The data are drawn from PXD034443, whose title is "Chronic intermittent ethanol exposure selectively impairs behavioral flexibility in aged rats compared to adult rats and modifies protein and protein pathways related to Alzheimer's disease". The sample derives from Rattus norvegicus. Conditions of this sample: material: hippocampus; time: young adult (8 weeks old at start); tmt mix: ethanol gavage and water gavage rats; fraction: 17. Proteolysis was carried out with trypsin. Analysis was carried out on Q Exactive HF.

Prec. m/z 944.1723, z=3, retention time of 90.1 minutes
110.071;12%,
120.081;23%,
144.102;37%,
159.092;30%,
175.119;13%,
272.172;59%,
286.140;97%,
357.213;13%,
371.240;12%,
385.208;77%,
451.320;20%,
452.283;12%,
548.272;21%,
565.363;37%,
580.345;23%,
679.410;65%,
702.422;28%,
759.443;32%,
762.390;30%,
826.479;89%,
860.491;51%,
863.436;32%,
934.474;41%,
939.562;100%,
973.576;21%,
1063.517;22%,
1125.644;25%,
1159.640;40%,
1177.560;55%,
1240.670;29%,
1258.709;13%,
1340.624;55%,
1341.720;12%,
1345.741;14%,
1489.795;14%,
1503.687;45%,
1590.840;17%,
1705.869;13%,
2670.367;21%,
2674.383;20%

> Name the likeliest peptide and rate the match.
[TMTpro]-FGAVFLWDTGSSVGEITGHNK[TMTpro]
Posterior probability: 99%

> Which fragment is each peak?
b6 = 939.562 | internal-VGE = 286.140 | b5 = 826.479 | b4 = 679.410 | y5 = 860.491 | y8 = 1159.640 | y2 = 565.363 | y4 = 759.443 | immonium W = 159.092 | b8 = 1240.670 | y3 = 702.422 | b7 = 1125.644 | immonium F = 120.081 | b3 = 580.345 | y6 = 973.576 | y1 = 451.320 | y13 = 1590.840 | y10 = 1345.741 | y12 = 1489.795 | y9 = 1258.709 | y14 = 1705.869 | b1 = 452.283 | immonium H = 110.071 | b9 = 1341.720